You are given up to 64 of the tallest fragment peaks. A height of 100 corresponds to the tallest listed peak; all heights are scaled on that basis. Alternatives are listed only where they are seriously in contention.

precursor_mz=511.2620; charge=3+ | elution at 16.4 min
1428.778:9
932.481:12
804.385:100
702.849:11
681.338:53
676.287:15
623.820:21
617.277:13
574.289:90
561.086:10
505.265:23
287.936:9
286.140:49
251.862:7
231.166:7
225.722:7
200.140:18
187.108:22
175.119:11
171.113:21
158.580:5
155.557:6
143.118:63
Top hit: GLDVGSAKPSDSDRK
Chance of being right: 0.90
Could also be: nothing close
Modifications: none
Molecular formula: C62H106N20O25
Precursor mass error: +0.2 ppm
Intensity explained: 74%
Cleavages seen: 5 of 14
Order not fixed by the main ion series: G1-L2, G5-A7, P9-K15
Fragment assignments: 143.118 is a2 | 171.113 is b2 | 200.140 is int(AK) | 286.140 is b3 | 574.289 is y11(2+) | 623.820 is y12(2+) | 681.338 is y13(2+) | 804.385 is y7 | 932.481 is y8

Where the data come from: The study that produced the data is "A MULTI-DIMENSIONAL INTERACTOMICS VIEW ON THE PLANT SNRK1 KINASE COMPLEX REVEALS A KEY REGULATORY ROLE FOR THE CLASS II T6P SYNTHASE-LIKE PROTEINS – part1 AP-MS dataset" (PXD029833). Sample species: Arabidopsis thaliana. The proteins were cleaved with trypsin.